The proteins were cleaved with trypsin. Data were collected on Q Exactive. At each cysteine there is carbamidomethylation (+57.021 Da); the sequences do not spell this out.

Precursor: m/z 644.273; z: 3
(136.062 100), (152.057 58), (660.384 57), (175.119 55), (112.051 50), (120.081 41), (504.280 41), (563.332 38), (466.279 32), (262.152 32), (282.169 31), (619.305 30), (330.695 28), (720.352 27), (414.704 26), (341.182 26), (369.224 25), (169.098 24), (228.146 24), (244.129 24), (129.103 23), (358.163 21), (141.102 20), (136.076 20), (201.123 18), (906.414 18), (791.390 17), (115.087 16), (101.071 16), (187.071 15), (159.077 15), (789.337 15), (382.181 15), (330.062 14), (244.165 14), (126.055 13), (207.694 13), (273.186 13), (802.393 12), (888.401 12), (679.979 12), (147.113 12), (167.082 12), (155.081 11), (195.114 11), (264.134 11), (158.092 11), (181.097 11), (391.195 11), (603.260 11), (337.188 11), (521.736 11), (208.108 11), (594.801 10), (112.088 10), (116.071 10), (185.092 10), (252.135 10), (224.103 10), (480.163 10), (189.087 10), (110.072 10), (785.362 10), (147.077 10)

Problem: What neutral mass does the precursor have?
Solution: The calculation (m/z − 1.00728) × 3 returns 1929.797 Da.

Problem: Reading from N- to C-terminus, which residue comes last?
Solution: Arginine, written R.

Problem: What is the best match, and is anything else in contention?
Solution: IPGS[+79.9663]PALS[+79.9663]AADATDLESR [90%]

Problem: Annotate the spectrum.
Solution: 112.088: imm(R-NH3) | 158.092: y1-NH3 | 175.119: y1 | 244.129: y4-NH3++ | 262.152: y2 | 337.188: b4-H3PO4 | 358.163: int(DLE) | 391.195: y3 | 504.280: y4 | 603.260: b6 | 619.305: y5 | 720.352: y6 | 785.362: b8-H3PO4 | 791.390: y7 | 888.401: y8-H2O | 906.414: y8

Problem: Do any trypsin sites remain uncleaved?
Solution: No, none.

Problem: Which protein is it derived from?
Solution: LIM and Rho-GAP domain-containing protein (amyc, Q7SH40), residues 58 to 75.

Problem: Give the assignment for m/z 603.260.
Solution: You are looking at b6 at m/z 603.260, which corresponds to the first 6 residues (IPGSPA), charge 1+.

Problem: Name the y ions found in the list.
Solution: y1, y2, y3, y4, y5, y6, y7 and y8.